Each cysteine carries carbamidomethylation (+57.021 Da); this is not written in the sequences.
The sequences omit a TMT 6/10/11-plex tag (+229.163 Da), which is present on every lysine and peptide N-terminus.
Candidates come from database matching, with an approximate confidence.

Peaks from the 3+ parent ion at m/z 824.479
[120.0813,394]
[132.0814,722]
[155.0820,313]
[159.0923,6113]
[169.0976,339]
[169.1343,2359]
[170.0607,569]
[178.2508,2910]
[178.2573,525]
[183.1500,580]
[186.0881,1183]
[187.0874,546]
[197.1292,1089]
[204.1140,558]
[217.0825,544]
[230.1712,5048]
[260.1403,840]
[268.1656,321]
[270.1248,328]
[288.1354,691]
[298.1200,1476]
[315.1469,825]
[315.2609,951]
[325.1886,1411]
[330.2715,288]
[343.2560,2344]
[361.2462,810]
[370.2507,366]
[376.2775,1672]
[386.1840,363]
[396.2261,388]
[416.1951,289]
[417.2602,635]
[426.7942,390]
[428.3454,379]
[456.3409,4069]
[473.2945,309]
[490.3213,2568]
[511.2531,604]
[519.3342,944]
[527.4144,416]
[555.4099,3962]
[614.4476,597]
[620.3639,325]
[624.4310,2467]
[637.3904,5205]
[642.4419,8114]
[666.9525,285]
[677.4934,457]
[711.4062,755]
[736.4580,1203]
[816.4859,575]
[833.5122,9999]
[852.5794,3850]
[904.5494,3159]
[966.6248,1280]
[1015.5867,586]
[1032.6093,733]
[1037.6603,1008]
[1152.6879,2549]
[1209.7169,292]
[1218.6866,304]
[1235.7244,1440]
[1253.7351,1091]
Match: IIVSPINADTWQAPVFNK [0.99]
Molecular formula: C110[13C]8H185N25[15N]2O30; Calculated mass: 2470.3990 Da; Bonds covered: 16 of 17; Precursor neutral mass: 2470.415 Da
Assignments:
Imm-F 120.0813
Imm-W 159.0923
internal AP 169.0976
internal PV-CO 169.1343
internal NA 186.0881
internal PV 197.1292
internal DT 217.0825
whole tag 230.1712
internal TW-CO 260.1403
internal APV 268.1656
internal TW-H2O 270.1248
internal TW 288.1354
internal WQ 315.1469
a(1)+ 315.2609
internal PIN 325.1886
b(1)+ 343.2560
y(1)+ 376.2775
internal WQA 386.1840
internal PINA 396.2261
internal TWQ 416.1951
y(5)++ 417.2602
a(2)+ 428.3454
b(2)+ 456.3409
y(2)-NH3+ 473.2945
y(2)+ 490.3213
internal PINAD 511.2531
a(3)+ 527.4144
b(3)+ 555.4099
a(4)+ 614.4476
y(3)-NH3+ 620.3639
b(4)-H2O+ 624.4310
y(3)+ 637.3904
b(4)+ 642.4419
y(4)+ 736.4580
y(5)-NH3+ 816.4859
y(5)+ 833.5122
b(6)+ 852.5794
y(6)+ 904.5494
b(7)+ 966.6248
y(7)-NH3+ 1015.5867
y(7)+ 1032.6093
b(8)+ 1037.6603
b(9)+ 1152.6879
y(8)+ 1218.6866
b(10)-H2O+ 1235.7244
b(10)+ 1253.7351

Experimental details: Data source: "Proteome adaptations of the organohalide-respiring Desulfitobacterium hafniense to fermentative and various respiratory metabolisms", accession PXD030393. Derived from Desulfitobacterium hafniense DCB-2. The sample: strain: DCB-2; material: cells; extract: OFF-Gel peptide fraction; fraction: 05. Digestion was done with trypsin. Instrument: Orbitrap Fusion Lumos, HCD.